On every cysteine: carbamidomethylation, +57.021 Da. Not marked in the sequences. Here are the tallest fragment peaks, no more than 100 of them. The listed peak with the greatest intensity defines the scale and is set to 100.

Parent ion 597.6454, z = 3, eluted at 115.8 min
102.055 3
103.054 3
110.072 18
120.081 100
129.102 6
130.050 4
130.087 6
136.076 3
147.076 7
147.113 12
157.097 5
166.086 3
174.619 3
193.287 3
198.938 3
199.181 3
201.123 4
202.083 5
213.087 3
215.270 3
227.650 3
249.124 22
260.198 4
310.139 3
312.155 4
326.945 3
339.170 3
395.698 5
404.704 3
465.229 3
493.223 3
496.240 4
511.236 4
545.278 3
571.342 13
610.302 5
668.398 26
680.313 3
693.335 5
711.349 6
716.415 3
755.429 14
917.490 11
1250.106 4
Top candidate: EMLHVTPPMSPPDVLK
Probability correct: 0.99
Also possible: nothing close
Share of listed intensity explained: 40%
Protein: Sulfide:quinone oxidoreductase, mitochondrial (SQOR, Q9Y6N5)
Position in protein: 290-305
Observed mass: 1789.914 Da
Ions assigned: 668.40 y6, 110.07 imm. H, 755.43 y7, 571.34 y5, 147.11 y1, 130.09 y1-NH3, 711.35 b6, 129.10 y1-H2O, 610.30 b5, 693.34 b6-H2O, 395.70 b7-H2O++, 312.16 int PDV, 260.20 y2, 511.24 b4, 493.22 b4-H2O, 310.14 int PPD, 404.70 b7++, 102.06 a1

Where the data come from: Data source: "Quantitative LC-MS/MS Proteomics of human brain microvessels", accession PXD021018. The material is from Homo sapiens. Sample conditions: material: brain microvessels; extract: tryptic peptides (FASP). Proteins were digested with trypsin. Instrument: Q Exactive HF; fragmentation: HCD.